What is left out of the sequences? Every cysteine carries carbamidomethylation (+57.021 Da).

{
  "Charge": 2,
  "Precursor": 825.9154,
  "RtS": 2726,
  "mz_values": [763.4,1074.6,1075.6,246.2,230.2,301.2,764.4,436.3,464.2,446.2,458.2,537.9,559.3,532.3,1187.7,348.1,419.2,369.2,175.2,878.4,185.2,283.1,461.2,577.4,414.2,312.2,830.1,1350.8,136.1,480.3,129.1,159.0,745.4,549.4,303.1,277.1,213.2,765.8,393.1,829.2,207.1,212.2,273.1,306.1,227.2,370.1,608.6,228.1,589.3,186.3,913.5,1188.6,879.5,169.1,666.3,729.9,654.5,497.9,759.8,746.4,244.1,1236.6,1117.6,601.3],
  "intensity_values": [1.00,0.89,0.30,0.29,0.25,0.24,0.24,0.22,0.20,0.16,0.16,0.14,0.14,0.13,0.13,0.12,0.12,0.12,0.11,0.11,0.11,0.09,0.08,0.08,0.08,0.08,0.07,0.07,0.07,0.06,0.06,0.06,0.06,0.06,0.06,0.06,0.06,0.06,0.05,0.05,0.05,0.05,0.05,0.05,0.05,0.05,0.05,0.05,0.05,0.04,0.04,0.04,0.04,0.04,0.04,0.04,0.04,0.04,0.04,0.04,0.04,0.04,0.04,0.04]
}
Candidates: {"TGAAYLPVDPAHPDAR": "99%"}
Calculated mass: 1649.8162 Da
Matched intensity: 71%
Bonds covered: 11 of 15
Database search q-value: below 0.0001
Organism: Mycolicibacterium smegmatis
Labelled peaks: y7 (763.4), y10 (1074.6), y10 13C (1075.6), y2 (246.2), b3 (230.2), b4 (301.2), y7 13C (764.4), a5 (436.3), b5 (464.2), b5-H2O (446.2), y4 (458.2), y10++ (537.9), b6-H2O (559.3), y11 (1187.7), y1 (175.2), y8 (878.4), b4-H2O (283.1), y12 (1350.8), imm(Y) (136.1), y9-H2O++ (480.3), b2 (159.0), a6 (549.4), b3-NH3 (213.2), b3-H2O (212.2), a4 (273.1), y11 13C (1188.6), y8 13C (879.5), y6 (666.3)

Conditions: Taxonomy: Mycolicibacterium smegmatis. Whole-cell proteomics of Mycobacterium smegmatis wild type and a nagA deletion mutant grown in 7H9 medium to mid-exponential phase. The study asks how loss of the GlcNAc-6-P deacetylase NagA changes cell wall related protein abundance. The sample: material: whole cells; medium: Middlebrook 7H9; time: mid-exponential phase (OD600 0.8); genotype: nagA deletion mutant. The enzyme used for digestion was trypsin. Run on Orbitrap Fusion. Fragments were measured at unit resolution, so match them within 0.5 m/z.